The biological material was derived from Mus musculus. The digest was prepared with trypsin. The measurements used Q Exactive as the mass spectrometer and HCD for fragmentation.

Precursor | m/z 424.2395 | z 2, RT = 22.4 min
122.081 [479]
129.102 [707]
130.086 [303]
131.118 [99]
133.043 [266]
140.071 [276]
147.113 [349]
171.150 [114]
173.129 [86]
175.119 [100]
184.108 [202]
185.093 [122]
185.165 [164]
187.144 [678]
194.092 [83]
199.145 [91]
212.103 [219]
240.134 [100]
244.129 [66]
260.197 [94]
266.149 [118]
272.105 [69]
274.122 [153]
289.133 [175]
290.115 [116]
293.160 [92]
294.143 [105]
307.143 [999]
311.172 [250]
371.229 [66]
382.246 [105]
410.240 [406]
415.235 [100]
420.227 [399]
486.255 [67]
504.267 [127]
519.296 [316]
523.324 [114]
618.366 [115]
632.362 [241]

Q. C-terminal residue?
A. Lysine, i.e. K.

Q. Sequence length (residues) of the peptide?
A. The peptide is 7 residues long.

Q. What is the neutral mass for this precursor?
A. Using (m/z − 1.00728) × 2, the mass is 846.464 Da.

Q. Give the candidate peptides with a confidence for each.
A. QTVVIC(+57.02)K
Confidence: firm, 99%

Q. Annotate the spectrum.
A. {"147.113": "y1", "307.143": "y2", "420.227": "y3", "519.296": "y4", "618.366": "y5", "129.102": "y1-H2O", "130.086": "y1-NH3", "289.133": "y2-H2O", "290.115": "y2-NH3", "212.103": "b2-H2O", "311.172": "b3-H2O", "410.240": "b4-H2O", "523.324": "b5-H2O", "415.235": "p-H2O²⁺", "171.150": "internal VV-CO", "199.145": "internal VV", "274.122": "internal IC(+57.02)", "133.043": "Imm-C(cam)"}